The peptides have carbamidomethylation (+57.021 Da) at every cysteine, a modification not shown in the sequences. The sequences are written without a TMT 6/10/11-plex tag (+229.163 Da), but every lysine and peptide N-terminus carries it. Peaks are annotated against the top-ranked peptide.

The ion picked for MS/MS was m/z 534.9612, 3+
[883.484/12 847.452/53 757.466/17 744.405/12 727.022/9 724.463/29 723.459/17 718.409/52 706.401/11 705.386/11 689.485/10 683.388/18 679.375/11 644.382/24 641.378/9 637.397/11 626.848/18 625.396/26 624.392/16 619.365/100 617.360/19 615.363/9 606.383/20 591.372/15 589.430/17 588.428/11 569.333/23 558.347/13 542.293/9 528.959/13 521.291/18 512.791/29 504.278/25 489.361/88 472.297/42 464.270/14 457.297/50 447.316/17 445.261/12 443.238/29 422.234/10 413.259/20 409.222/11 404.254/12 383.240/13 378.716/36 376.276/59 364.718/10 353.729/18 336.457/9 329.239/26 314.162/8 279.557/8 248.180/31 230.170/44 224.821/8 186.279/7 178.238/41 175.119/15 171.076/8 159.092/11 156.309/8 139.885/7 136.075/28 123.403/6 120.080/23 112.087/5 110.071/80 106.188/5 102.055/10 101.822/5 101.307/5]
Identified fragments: 175.119 = y1 +R, 504.278 = y4 +ESL, 617.360 = y5 +L, 718.409 = y6 +T, 847.452 = y7 +E, 472.297 = b2 +EL, 619.365 = b3 +F, 378.716 = b4++ +H, 443.238 = b5++ +E, 591.372 = a3, 528.959 = precursor-H2O+++, 102.055 = imm(E), 110.071 = imm(H), 112.087 = imm(R-NH3), 120.080 = imm(F), 230.170 = cleaved tag
What it could be: {"ELFHETLESLR": "99%"}
Monoisotopic mass: 1601.8616 Da
Share of listed intensity explained: 37%
Backbone bonds with an ion: 7 of 10
Measured neutral mass: 1601.862 Da
Stretches of unproven order: E1-L2, E8-L10

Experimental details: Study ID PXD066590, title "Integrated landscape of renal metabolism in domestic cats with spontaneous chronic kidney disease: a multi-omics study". The sample was sourced from Felis catus. The sample: material: kidney medulla. Enzyme used for proteolysis: trypsin. What were the spectra measured on? Orbitrap Fusion Lumos.